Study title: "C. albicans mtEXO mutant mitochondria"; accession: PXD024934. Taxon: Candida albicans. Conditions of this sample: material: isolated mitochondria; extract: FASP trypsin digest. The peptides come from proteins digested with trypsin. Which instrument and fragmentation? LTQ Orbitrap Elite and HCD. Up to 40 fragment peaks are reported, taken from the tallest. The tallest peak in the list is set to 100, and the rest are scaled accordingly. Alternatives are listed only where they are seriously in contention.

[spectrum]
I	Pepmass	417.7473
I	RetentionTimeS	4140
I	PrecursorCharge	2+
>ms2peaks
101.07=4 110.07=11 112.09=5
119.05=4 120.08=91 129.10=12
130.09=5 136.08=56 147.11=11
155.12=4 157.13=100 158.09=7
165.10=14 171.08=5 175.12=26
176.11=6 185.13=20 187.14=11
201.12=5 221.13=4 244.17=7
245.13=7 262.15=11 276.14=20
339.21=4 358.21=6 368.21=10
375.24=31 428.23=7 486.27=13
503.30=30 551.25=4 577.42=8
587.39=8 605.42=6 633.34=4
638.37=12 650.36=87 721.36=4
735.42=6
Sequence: AIFQLSR (very strong)
PTMs: none
Precursor error: +4.9 ppm
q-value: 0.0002
Source protein: Glycerol-3-phosphate dehydrogenase (GUT2, A0A1D8PMP1)
Position in protein: 123-129
Observed mass: 833.480 Da
Residues whose order the peaks leave open: A1-I2
Peak labels: 157.13 [a2+], 120.08 [Imm-F], 650.36 [y5+], 375.24 [y3+], 503.30 [y4+], 175.12 [y1+], 276.14 [int(FQ)], 185.13 [b2+], 486.27 [y4-NH3+], 262.15 [y2+], 158.09 [y1-NH3+], 245.13 [y2-NH3+], 358.21 [y3-NH3+], 201.12 [int(LS)], 112.09 [Imm-R-NH3], 101.07 [Imm-Q], 633.34 [y5-NH3+]